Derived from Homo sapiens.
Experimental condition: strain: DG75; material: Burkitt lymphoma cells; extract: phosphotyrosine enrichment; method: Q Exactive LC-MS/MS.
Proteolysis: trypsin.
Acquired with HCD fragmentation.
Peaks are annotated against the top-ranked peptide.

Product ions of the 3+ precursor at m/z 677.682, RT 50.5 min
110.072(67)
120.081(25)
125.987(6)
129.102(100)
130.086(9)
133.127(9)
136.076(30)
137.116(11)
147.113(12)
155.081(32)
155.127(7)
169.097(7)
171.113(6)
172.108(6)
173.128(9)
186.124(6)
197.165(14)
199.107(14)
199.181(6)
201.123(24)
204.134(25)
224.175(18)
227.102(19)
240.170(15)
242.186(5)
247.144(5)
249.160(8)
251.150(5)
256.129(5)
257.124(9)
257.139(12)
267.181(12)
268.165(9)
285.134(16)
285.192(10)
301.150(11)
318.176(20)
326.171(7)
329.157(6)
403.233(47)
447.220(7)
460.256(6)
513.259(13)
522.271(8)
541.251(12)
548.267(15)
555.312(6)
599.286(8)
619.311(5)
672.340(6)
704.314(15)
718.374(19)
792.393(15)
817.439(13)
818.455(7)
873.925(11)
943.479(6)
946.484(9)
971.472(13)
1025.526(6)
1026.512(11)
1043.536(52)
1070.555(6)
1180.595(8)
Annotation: 147.113 [y1] | 204.134 [y2] | 318.176 [y3] | 447.220 [y4] | 548.267 [y5] | 718.374 [y7] | 817.439 [y8] | 946.484 [y9] | 1043.536 [y10] | 522.271 [y10 2+] | 1180.595 [y11] | 792.393 [y15 2+] | 873.925 [y16 2+] | 172.108 [b1] | 285.192 [b2] | 129.102 [y1-H2O] | 130.086 [y1-NH3] | 186.124 [y2-H2O] | 301.150 [y3-NH3] | 1025.526 [y10-H2O] | 1026.512 [y10-NH3] | 267.181 [b2-H2O] | 268.165 [b2-NH3] | 971.472 [b8-NH3] | 599.286 [b10-NH3 2+] | 171.113 [internal-GL] | 199.107 [internal-PE-CO] | 227.102 [internal-PE] | 257.124 [internal-GAQ] | 257.139 [internal-FH-CO] | 285.134 [internal-FH] | 326.171 [internal-PEV] | 110.072 [H immonium] | 120.081 [F immonium] | 136.076 [Y immonium]
Best hit: [Carbamyl]-KLYGAQFHPEVGLTENGK
Conf.: near certain
Also possible: none
Modified residues: carbamylation on the N-terminus | Formula: C91H139N25O28 | Calculated monoisotopic mass: 2030.0221 Da | Matched intensity: 66% | Organism: Homo sapiens | Measured neutral mass: 2030.024 Da | Order not fixed by the main ion series: G4-F7, G12-L13